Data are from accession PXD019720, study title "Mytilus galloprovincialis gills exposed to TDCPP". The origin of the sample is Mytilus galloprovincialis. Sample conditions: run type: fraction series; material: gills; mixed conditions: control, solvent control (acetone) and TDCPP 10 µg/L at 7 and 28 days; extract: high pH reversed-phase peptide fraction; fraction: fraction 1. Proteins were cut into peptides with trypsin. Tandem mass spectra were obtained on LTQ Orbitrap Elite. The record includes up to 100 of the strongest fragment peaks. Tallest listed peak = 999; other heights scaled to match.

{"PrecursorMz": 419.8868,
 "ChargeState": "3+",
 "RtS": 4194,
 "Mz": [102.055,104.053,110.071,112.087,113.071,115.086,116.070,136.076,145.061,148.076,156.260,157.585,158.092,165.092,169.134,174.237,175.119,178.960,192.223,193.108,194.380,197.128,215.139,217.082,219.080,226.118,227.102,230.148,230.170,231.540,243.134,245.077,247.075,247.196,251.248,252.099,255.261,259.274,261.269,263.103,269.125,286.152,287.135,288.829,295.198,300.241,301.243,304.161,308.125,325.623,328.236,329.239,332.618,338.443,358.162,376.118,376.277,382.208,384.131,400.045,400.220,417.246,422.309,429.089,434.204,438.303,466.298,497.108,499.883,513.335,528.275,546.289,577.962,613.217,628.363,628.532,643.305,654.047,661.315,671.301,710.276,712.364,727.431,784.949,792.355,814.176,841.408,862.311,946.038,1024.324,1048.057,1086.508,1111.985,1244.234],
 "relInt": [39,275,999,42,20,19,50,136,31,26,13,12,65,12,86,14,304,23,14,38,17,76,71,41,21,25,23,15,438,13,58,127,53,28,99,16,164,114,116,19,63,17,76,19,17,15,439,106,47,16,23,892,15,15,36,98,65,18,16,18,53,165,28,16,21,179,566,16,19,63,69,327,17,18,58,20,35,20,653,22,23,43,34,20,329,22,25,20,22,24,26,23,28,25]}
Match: (tmt)-VHMN(deam)ELER 99%
Monoisotopic mass: 1256.6386 Da
Intensity explained: 76%
Bonds covered: 7 of 7
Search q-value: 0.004
Protein's organism: Mytilus galloprovincialis
Neutral mass: 1256.639 Da
Fragment ions:
175.119  y1 +R
304.161  y2 +E
417.246  y3 +L
546.289  y4 +E
661.315  y5 +N(deam)
792.355  y6 +M
329.239  b1 +(tmt)-V
466.298  b2 +H
712.364  b4 +MN(deam)
841.408  b5 +E
158.092  y1-NH3
286.152  y2-H2O
287.135  y2-NH3
400.220  y3-NH3
528.275  y4-H2O
643.305  y5-H2O
301.243  a1
438.303  a2
215.139  int. EL-CO
217.082  int. N(deam)E-CO
219.080  int. MN(deam)-CO
243.134  int. EL
245.077  int. N(deam)E
247.075  int. MN(deam)
358.162  int. N(deam)EL
376.118  int. MN(deam)E
384.131  int. HMN(deam)
102.055  immonium E
104.053  immonium M
110.071  immonium H
112.087  immonium R-NH3
230.170  tag ion